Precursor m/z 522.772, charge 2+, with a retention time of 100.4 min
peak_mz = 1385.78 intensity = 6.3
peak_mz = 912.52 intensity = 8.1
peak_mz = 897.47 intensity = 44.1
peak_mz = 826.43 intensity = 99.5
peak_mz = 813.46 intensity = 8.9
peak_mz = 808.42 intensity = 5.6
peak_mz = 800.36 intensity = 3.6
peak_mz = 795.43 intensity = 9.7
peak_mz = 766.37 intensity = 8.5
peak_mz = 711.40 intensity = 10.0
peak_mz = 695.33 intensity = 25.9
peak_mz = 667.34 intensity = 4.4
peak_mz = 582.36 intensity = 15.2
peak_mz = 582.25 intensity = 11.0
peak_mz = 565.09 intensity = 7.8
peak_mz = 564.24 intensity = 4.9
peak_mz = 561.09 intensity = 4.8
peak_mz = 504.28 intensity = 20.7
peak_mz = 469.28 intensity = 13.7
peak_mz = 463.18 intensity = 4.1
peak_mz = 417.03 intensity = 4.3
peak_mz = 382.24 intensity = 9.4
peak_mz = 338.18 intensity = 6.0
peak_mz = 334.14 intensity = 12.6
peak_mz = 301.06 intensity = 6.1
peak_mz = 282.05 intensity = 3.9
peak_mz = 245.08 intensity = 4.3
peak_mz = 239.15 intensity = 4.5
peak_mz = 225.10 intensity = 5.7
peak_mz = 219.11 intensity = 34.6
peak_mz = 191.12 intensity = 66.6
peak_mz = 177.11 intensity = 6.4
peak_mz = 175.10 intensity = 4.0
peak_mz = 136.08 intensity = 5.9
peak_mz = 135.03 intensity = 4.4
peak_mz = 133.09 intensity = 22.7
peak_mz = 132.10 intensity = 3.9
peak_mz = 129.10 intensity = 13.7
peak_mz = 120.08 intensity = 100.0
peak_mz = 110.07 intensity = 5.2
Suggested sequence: FADELSHLL
How sure: high
Modifications: none; Matched intensity: 69%; Cleavages seen: 8 of 8; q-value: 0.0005; From protein: Zinc finger MYM-type protein 1 (ZMYM1, Q5SVZ6); Protein positions: 842-850; Organism: Homo sapiens; Measured neutral mass: 1043.529 Da; Stretches of unproven order: none
Fragment matches:
110.07: immonium H
120.08: immonium F
132.10: y1
191.12: a2
219.11: b2
225.10: internal SH
245.08: internal DE
334.14: b3
338.18: internal LSH
382.24: y3
463.18: b4
469.28: y4
582.36: y5
711.40: y6
800.36: b7
808.42: y7-18
826.43: y7
897.47: y8

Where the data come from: The sample is from Homo sapiens. Recorded for this sample: strain: CAMA-1; material: cell line; health: breast adenocarcinoma (HR+); treatment: abemaciclib. The peptides were measured without protease digestion. The mass spectrometer used for acquisition was LTQ FT.